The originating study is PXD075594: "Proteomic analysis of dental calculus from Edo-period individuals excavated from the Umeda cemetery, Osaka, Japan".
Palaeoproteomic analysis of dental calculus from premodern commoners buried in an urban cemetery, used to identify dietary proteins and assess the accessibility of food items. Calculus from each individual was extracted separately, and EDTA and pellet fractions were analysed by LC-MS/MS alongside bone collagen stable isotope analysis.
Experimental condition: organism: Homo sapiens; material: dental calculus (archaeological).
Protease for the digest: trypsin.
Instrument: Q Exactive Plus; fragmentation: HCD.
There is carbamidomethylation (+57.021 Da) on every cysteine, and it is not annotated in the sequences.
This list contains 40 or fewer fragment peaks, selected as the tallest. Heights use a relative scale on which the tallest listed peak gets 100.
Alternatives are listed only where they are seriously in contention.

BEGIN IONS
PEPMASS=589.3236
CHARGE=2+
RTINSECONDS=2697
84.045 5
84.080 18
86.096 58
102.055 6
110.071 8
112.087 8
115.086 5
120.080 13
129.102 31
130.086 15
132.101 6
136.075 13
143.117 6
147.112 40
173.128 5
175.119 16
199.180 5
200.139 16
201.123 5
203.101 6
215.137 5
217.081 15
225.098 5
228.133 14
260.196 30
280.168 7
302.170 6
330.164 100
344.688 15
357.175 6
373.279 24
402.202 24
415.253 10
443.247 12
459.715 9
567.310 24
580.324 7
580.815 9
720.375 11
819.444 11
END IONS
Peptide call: TTRVGINGFGR
How sure: 90%
Lower-ranked matches: none found
PTMs: none | Chemical formula: C50H84N18O15 | Calculated mass: 1176.6364 Da | Error: -3.1 ppm | Matched intensity: 22% | Bonds covered: 4 of 10 | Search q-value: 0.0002
Identified fragments: {"imm. L/I": 86.096, "y1": 175.119, "imm. F": 120.080, "y7": 720.375, "y8": 819.444, "precursor-NH3++": 580.815, "imm. R-NH3": 112.087, "precursor-H2O++": 580.324, "b2": 203.101}